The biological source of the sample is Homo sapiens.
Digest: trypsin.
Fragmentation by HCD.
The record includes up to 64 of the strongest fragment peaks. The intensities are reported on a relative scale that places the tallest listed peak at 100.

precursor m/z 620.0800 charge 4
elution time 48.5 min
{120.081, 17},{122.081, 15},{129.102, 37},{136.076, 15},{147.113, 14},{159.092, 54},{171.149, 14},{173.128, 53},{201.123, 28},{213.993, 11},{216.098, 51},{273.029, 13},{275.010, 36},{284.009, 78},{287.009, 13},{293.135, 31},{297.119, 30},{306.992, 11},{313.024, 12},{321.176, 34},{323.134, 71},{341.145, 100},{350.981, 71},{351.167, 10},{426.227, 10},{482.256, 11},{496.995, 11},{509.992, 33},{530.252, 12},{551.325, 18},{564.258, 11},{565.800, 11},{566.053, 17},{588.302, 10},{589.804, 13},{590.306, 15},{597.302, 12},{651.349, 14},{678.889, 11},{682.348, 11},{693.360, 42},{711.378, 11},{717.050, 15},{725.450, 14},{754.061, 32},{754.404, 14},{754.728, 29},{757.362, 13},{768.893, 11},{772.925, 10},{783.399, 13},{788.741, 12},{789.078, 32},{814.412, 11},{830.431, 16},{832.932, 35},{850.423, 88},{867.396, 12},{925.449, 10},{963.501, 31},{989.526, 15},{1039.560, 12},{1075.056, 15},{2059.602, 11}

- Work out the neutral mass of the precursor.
  The neutral mass is 2476.291 Da, from (m/z − 1.00728) × 4.

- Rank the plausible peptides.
  1) ISQATAQIKNLMSQLGTKQDSSK, 0.99

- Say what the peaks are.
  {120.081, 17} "n/a",{122.081, 15} "n/a",{129.102, 37} "y1-H2O",{136.076, 15} "n/a",{147.113, 14} "y1",{159.092, 54} "n/a",{171.149, 14} "n/a",{173.128, 53} "a2",{201.123, 28} "b2",{213.993, 11} "n/a",{216.098, 51} "n/a",{273.029, 13} "n/a",{275.010, 36} "n/a",{284.009, 78} "n/a",{287.009, 13} "n/a",{293.135, 31} "n/a",{297.119, 30} "n/a",{306.992, 11} "n/a",{313.024, 12} "n/a",{321.176, 34} "y3",{323.134, 71} "n/a",{341.145, 100} "n/a",{350.981, 71} "n/a",{351.167, 10} "n/a",{426.227, 10} "n/a",{482.256, 11} "y9++",{496.995, 11} "n/a",{509.992, 33} "n/a",{530.252, 12} "n/a",{551.325, 18} "n/a",{564.258, 11} "y5",{565.800, 11} "n/a",{566.053, 17} "n/a",{588.302, 10} "n/a",{589.804, 13} "y11++",{590.306, 15} "y11++ isotope",{597.302, 12} "n/a",{651.349, 14} "n/a",{678.889, 11} "n/a",{682.348, 11} "b7-H2O",{693.360, 42} "y19+++",{711.378, 11} "n/a",{717.050, 15} "y20+++",{725.450, 14} "n/a",{754.061, 32} "n/a",{754.404, 14} "n/a",{754.728, 29} "n/a",{757.362, 13} "n/a",{768.893, 11} "y14++",{772.925, 10} "n/a",{783.399, 13} "n/a",{788.741, 12} "y22+++",{789.078, 32} "y22+++ isotope",{814.412, 11} "n/a",{830.431, 16} "n/a",{832.932, 35} "y15++",{850.423, 88} "y8",{867.396, 12} "n/a",{925.449, 10} "n/a",{963.501, 31} "y9",{989.526, 15} "n/a",{1039.560, 12} "y19++",{1075.056, 15} "y20++",{2059.602, 11} "n/a"

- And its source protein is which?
  Syntaxin-12 (STX12, Q86Y82), residues 36 to 58.

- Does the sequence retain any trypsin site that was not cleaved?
  The sequence shows 2: after K9 and K18.

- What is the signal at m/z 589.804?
  The peak at m/z 589.804 is the ion y11++, which here means the last 11 residues (SQLGTKQDSSK), charge 2+.

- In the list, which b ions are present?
  b2.